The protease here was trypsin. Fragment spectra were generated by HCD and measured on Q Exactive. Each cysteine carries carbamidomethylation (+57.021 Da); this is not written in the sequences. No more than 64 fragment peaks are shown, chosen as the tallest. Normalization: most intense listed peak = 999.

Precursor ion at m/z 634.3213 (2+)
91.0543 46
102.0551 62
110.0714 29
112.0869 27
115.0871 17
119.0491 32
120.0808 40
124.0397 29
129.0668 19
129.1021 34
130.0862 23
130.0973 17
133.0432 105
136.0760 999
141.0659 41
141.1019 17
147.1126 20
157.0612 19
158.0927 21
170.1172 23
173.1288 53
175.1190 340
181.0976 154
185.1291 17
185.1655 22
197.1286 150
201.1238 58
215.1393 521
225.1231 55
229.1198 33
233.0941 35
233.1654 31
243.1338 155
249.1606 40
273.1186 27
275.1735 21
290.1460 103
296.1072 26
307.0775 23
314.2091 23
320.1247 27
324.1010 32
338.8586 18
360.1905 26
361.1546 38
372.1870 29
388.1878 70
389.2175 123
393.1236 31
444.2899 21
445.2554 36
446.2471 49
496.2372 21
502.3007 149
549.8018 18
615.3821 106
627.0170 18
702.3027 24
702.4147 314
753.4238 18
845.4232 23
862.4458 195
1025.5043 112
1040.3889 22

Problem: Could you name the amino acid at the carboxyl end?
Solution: R, that is, arginine.

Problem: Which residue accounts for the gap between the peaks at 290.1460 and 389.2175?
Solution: Delta = 99.0715; match: valine (V) (residue mass 99.0684).

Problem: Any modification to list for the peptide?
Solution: No, none.

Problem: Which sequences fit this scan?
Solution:
#1 ELYCSLLVDR, 0.99

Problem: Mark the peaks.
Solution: 102.0551 a(1), 112.0869 R-NH3 immonium, 133.0432 C(cam) immonium, 136.0760 Y immonium, 158.0927 y(1)-NH3, 173.1288 int SL-CO, 175.1190 y(1), 201.1238 int SL, 215.1393 a(2), 225.1231 b(2)-H2O, 243.1338 b(2), 273.1186 y(2)-NH3, 290.1460 y(2), 296.1072 int YC-CO, 314.2091 int SLL, 324.1010 int YC, 361.1546 int CSL, 372.1870 y(3)-NH3, 388.1878 b(3)-H2O, 389.2175 y(3), 502.3007 y(4), 615.3821 y(5), 702.4147 y(6), 845.4232 y(7)-NH3, 862.4458 y(7), 1025.5043 y(8)

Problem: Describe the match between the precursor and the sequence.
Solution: The theoretical value, m/z 634.3212, yields a relative error of +0.2 ppm.

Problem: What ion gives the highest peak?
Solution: Ion Y immonium is the peak at m/z 136.0760: the immonium ion of tyrosine.